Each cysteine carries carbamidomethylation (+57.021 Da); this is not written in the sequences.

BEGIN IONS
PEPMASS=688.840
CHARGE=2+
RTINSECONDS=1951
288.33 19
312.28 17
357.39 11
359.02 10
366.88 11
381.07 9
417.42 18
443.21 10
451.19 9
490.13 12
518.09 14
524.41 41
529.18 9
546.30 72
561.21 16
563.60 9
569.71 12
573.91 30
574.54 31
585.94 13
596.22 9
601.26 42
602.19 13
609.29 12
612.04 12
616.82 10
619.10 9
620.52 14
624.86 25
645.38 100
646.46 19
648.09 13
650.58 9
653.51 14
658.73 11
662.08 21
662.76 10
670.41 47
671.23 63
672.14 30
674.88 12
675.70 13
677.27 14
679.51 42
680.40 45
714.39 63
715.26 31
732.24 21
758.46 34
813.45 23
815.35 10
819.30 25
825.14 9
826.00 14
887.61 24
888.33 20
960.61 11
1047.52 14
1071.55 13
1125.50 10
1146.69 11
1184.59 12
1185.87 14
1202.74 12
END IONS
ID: ETVCEIVEEIR (very high, 99%)
Modifications: only the fixed ones
Explained intensity: 52%
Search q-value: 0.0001
Taxon: Eubacterium limosum
Neutral mass: 1375.665 Da
Interpreted peaks: 288.33 is y2, 417.42 is y3, 546.30 is y4, 645.38 is y5, 758.46 is y6, 887.61 is y7, 1047.52 is y8, 524.41 is y8²⁺, 1146.69 is y9, 573.91 is y9²⁺, 490.13 is b4, 619.10 is b5, 732.24 is b6, 960.61 is b8, 1202.74 is b10, 312.28 is b3-H2O, 601.26 is b5-H2O, 714.39 is b6-H2O, 813.45 is b7-H2O, 1071.55 is b9-H2O, 1184.59 is b10-H2O, 679.51 is p-H2O²⁺, 602.19 is b5-H2O isotope, 646.46 is y5 isotope, 715.26 is b6-H2O isotope

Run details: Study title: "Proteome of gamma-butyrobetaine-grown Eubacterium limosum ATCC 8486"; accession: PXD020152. The origin of the sample is Eubacterium limosum. Sample conditions: strain: ATCC 8486; genome: CP019962.1; material: cells; treatment: gamma-butyrobetaine as growth substrate; dose: 50 mM; medium: defined anaerobic low salt medium. Protein digestion was performed with trypsin. The instrument used was Orbitrap Fusion. Low-resolution MS/MS; allow 0.5 m/z on fragment masses.